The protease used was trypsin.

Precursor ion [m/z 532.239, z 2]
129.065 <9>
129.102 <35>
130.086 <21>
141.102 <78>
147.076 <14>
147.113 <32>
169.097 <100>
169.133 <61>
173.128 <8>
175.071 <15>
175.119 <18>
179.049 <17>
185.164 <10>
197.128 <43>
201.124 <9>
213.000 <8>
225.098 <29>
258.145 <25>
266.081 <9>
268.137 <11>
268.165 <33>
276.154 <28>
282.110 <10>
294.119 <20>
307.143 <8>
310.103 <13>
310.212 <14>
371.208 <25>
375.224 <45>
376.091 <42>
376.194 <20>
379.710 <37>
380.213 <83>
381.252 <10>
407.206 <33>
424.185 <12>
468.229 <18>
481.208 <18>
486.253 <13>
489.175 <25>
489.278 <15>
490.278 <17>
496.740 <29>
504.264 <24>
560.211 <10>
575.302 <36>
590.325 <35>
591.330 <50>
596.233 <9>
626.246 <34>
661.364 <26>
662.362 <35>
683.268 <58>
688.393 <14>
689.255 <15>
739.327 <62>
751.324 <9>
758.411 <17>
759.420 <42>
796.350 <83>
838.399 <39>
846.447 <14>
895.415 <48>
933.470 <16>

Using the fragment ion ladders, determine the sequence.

The precursor has m/z 532.239 and charge 2+, which gives a neutral mass of 1062.463 Da.

Reading the y ions from the C-terminus, with water plus a proton (19.018) as the start:
y1 147.113: +128.095 = K
y2 276.154: +129.041 = E
y3 375.224: +99.070 = V
y4 504.264: +129.040 = E
y5 575.302: +71.038 = A
Last y -> MH+ (whole peptide): 488.17 = a stretch of undetermined residues

b ions: N-terminus first, starting mass one proton (1.007):
b2 225.098: +224.091 = a gap that fits H + S (order open)
b3 376.091: +150.993 = C(+47.98)
b4 489.175: +113.084 = L/I
b5 560.211: +71.036 = A
b6 689.255: +129.044 = E
The last b ion falls 356.21 short of MH+ minus water, which corresponds to a stretch of undetermined residues

These singly charged ions give only part of the sequence: <224.091>C(triox)LAEVEK. Each L may be isoleucine.

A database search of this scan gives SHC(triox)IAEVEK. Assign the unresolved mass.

SH accounts for the 224.091 gap (calc. 224.091).
Whole peptide: calculated 1062.465 Da, measured 1062.463.

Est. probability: 0.90
Peaks accounted for: 129.102 (y1-H2O+); 130.086 (y1-NH3+); 147.113 (y1+); 225.098 (b2+); 258.145 (y2-H2O+); 276.154 (y2+); 375.224 (y3+); 376.091 (b3+); 486.253 (y4-H2O+); 489.175 (b4+); 504.264 (y4+); 560.211 (b5+); 575.302 (y5+); 689.255 (b6+)